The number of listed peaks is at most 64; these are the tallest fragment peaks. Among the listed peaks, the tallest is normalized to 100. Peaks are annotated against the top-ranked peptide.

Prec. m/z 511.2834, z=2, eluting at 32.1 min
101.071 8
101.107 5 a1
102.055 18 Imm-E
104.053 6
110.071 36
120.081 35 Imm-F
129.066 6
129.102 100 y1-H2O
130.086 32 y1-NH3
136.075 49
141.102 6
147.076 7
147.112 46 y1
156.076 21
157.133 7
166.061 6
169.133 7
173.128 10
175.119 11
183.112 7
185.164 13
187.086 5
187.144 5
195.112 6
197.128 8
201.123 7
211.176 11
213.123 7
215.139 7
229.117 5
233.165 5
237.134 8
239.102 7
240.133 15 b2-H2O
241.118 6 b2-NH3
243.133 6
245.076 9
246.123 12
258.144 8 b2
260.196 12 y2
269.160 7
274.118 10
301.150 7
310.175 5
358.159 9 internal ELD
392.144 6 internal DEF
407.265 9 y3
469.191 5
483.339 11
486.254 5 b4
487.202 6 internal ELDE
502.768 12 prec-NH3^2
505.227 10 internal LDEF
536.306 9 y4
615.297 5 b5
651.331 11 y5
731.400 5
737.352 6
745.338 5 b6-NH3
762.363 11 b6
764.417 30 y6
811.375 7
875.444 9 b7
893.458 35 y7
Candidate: KELDEFLK (0.99)
Modified residues: none; Calculated monoisotopic mass: 1020.5492 Da; Share of listed intensity explained: 55%; Bond coverage: 7 of 7; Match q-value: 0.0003; Measured neutral mass: 1020.552 Da

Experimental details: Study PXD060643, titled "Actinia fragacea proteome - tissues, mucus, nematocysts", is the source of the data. In terms of species, the sample is from Actinia fragacea. Conditions of this sample: extract: SDT buffer protein extract, trypsin digest. Cleavage enzyme: trypsin. Acquired on Q Exactive HF.